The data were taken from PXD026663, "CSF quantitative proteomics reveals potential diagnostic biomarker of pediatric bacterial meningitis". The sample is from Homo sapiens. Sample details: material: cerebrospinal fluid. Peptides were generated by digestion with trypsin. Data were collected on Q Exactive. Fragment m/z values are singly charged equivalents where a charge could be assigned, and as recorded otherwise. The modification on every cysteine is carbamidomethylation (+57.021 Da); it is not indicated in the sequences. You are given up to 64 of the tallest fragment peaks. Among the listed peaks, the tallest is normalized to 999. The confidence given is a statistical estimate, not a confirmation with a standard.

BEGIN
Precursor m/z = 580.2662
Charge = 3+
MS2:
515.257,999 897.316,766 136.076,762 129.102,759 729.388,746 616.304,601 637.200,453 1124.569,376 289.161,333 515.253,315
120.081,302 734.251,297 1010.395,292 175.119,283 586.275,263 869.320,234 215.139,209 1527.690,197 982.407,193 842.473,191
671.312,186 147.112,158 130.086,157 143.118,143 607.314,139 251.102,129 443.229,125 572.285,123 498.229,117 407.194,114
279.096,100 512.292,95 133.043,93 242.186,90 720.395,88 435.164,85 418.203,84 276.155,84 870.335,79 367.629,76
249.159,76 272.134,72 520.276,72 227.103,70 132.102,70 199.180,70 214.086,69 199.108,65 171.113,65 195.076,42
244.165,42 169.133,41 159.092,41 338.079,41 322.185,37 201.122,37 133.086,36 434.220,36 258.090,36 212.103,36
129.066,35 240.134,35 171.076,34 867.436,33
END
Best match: NPCQDPYILTPENR and a sodium ion in place of a proton (+21.982 Da), position not fixed by the fragments
Conf.: 90%
Protein: EGF-containing fibulin-like extracellular matrix protein 1 (EFEMP1, Q12805); Residues: 363-376; Protein's organism: Homo sapiens; Precursor neutral mass: 1737.777 Da
Identified fragments:
  133.043 immonium C(cam)
  136.076 immonium Y
  171.113 internal TP-CO
  175.119 y(1)
  195.076 b(2)-NH3
  199.108 internal TP
  212.103 b(2)
  215.139 internal LT
  227.103 internal PE
  258.090 internal PC
  272.134 y(2)-NH3
  289.161 y(2)
  418.203 y(3)
  498.229 y(4)-NH3
  515.257 y(4)
  616.304 y(5)
  637.200 b(5)
  729.388 y(6)
  734.251 b(6)
  842.473 y(7)
  869.320 a(7)
  897.316 b(7)
  982.407 a(8)
  1010.395 b(8)
  1527.690 y(12)